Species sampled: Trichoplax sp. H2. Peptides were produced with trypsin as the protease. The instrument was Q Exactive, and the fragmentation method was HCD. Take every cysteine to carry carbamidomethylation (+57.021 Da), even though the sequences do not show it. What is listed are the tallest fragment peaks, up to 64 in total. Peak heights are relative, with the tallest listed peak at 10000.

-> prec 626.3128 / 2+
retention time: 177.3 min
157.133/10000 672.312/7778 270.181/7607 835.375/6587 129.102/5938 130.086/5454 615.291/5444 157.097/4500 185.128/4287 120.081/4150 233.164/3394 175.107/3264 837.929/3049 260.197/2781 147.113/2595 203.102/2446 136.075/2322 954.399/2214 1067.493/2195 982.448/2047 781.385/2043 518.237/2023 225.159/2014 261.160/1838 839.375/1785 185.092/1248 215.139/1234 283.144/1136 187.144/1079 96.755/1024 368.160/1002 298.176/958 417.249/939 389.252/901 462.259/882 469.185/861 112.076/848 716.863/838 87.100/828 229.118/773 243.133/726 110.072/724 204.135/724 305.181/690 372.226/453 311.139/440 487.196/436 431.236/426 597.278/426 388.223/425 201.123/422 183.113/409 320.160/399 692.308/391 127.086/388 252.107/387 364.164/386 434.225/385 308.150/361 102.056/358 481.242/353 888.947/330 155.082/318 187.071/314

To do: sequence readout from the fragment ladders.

The precursor, m/z 626.3128 with charge state 2+, has neutral mass 1250.611 Da.

y series (read from the C-terminus; start 19.018, water plus a proton):
y1 147.113: +128.095 = K
y3 305.181: +158.068 = a gap (could be A + S, or G + T, in either order)
y4 434.225: +129.044 = E
y6 692.308: +258.083 = perhaps E + E
y7 839.375: +147.067 = F
y8 954.399: +115.024 = D
y9 1067.493: +113.094 = L/I
Difference between MH+ and the last y ion: 184.13 = a gap (could be A + L/I, in either order)

Together the steps give {184.13}LDF{258.083}E{158.068}K, with each open stretch written as its mass. Each L may be isoleucine.

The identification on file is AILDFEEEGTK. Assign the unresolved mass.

- AI: calculated 184.121, observed 184.13
- EE: calculated 258.085, observed 258.083
- GT: calculated 158.069, observed 158.068
Calculated mass 1250.603 Da; observed 1250.611 Da.

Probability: 0.90
Marked peaks: y1 at 147.113, y3 at 305.181, y4 at 434.225, y6 at 692.308, y7 at 839.375, y8 at 954.399, y9 at 1067.493, b2 at 185.128, y1-H2O at 129.102, y1-NH3 at 130.086, y8-NH3^2 at 469.185, a2 at 157.133, immonium E at 102.056, immonium F at 120.081